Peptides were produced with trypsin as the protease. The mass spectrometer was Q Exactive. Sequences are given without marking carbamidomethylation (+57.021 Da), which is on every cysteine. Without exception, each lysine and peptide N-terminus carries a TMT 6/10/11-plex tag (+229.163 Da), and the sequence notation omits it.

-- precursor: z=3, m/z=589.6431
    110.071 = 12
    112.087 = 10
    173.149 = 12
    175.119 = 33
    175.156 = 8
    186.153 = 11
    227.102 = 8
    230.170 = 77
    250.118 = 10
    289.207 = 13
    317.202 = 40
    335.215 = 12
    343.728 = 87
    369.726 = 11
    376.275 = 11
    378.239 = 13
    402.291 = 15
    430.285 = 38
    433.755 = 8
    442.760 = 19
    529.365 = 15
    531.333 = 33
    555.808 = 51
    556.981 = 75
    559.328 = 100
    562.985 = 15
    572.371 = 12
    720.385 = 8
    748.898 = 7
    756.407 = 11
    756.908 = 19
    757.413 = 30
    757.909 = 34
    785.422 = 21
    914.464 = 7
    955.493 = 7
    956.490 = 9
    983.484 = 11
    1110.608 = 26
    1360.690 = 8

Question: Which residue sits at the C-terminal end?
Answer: Arginine, R.

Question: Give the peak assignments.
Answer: 175.119 (y1 +R), 343.728 (y4++ +PGK), 317.202 (b1 +S), 430.285 (b2 +L), 559.328 (b3 +E), 785.422 (b5 +PE), 914.464 (b6 +E), 572.371 (y3-NH3), 335.215 (y4-NH3++), 378.239 (y5-H3PO4++), 442.760 (y6-H3PO4++), 1110.608 (y8-H3PO4), 555.808 (y8-H3PO4++), 983.484 (b7-H3PO4), 289.207 (a1), 402.291 (a2), 531.333 (a3), 556.981 (p-H3PO4+++), 227.102 (EP internal), 112.087 (immonium R-NH3), 230.170 (tag ion)

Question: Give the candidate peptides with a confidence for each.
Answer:
1) SLEPEES(+79.97)PGKR | 99%